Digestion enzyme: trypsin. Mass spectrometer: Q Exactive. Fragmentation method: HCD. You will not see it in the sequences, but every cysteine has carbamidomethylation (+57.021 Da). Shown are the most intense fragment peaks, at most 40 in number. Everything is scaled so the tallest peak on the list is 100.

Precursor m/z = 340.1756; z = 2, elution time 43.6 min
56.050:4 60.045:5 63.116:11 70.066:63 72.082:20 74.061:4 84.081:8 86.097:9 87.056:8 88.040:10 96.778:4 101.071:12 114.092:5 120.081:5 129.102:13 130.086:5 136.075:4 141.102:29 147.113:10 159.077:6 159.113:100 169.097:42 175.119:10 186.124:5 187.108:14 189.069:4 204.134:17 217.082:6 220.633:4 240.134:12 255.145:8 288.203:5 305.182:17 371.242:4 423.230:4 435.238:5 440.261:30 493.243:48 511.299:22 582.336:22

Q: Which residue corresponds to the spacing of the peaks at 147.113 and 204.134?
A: The spacing of 57.021 matches glycine (G), whose residue mass is 57.021.

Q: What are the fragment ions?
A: 147.113 -> y1 +K; 204.134 -> y2 +G; 305.182 -> y3 +T; 493.243 -> y5 +GM; 187.108 -> b2 +SV; 129.102 -> y1-H2O; 130.086 -> y1-NH3; 186.124 -> y2-H2O; 169.097 -> b2-H2O; 60.045 -> a1; 159.113 -> a2; 159.077 -> int TG; 189.069 -> int GM; 72.082 -> imm. V; 74.061 -> imm. T; 84.081 -> imm. K-NH3

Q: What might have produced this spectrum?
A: SVGMTGK (prob. 99%)